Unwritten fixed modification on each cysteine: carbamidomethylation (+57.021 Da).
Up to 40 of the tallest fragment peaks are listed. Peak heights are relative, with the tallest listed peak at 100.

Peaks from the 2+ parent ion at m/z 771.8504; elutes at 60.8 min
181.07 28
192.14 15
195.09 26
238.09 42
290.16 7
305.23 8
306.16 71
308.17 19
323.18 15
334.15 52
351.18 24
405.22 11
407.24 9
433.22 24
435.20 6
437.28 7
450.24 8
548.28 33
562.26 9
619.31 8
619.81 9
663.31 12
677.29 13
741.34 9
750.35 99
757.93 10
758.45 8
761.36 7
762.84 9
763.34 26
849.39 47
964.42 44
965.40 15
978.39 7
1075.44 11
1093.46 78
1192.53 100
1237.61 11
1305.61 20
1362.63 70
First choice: [Carbamyl]-HGIVEDWDLMER 0.99
PTMs: carbamylation on the N-terminus; Formula: C66H99N19O22S; Mass error: -4.6 ppm; Intensity explained: 56%; Bonds covered: 9 of 11; Protein's organism: Homo sapiens; Observed mass: 1541.686 Da; Residues whose order the peaks leave open: M10-R12
Assigned peaks: [(181.07, "b1"), (238.09, "b2"), (323.18, "a3"), (351.18, "b3"), (435.20, "y3"), (450.24, "b4"), (548.28, "y4"), (663.31, "y5"), (762.84, "precursor-18^2"), (763.34, "precursor-17^2"), (849.39, "y6"), (964.42, "y7"), (1075.44, "y8-18"), (1093.46, "y8"), (1192.53, "y9"), (1305.61, "y10"), (1362.63, "y11")]

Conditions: organism=Homo sapiens. Experimental condition: strain: BT-474; material: cultured breast cancer cells; extract: full proteome, hydrophilic strong anion exchange fractionation; fraction: 24. Protease: trypsin. The spectra were recorded with HCD fragmentation.